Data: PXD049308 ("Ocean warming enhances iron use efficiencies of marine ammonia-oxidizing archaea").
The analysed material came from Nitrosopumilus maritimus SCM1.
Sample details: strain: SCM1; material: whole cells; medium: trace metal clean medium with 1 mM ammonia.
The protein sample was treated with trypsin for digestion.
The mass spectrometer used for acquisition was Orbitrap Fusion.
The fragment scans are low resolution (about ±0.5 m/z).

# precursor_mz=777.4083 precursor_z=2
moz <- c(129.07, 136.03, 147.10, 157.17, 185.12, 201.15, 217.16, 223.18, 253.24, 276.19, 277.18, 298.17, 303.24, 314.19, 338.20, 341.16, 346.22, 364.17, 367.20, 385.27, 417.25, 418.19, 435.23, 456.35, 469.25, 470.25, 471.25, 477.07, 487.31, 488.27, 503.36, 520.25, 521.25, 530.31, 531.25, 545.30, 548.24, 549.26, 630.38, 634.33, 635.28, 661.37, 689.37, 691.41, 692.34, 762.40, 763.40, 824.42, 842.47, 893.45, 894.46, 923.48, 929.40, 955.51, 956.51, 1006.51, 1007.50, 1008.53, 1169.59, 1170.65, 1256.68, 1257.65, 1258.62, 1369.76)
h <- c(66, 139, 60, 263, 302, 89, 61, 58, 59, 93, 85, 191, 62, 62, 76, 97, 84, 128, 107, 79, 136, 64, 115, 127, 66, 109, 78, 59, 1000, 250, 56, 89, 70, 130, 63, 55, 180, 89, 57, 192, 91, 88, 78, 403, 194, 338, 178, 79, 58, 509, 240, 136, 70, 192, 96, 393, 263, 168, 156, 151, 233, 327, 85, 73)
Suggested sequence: ALISYIMAGFPNEK (confidence 99%)
Elemental formula: C72H112N16O20S
Calculated mass: 1552.7960 Da
Share of listed intensity explained: 66%
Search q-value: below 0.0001
Protein: Tryptophan synthase alpha chain (trpA, A9A2A1)
Position in protein: 18-31
Species: Nitrosopumilus maritimus
Observed mass: 1552.802 Da
Stretches of unproven order: A1-L2, P11-N12
Peak assignments: 129.07 = y1-H2O; 136.03 = imm(Y); 147.10 = y1; 157.17 = a2; 185.12 = b2; 276.19 = y2; 298.17 = b3; 367.20 = b4-H2O; 385.27 = b4; 469.25 = y4-H2O; 470.25 = y4-NH3; 487.31 = y4; 488.27 = y4 isotope; 520.25 = a5; 530.31 = b5-H2O; 548.24 = b5; 634.33 = y5; 635.28 = y5 isotope; 661.37 = b6; 691.41 = y6; 692.34 = y6 isotope; 762.40 = y7; 763.40 = y7 isotope; 893.45 = y8; 894.46 = y8 isotope; 1006.51 = y9; 1007.50 = y9 isotope; 1169.59 = y10; 1256.68 = y11; 1369.76 = y12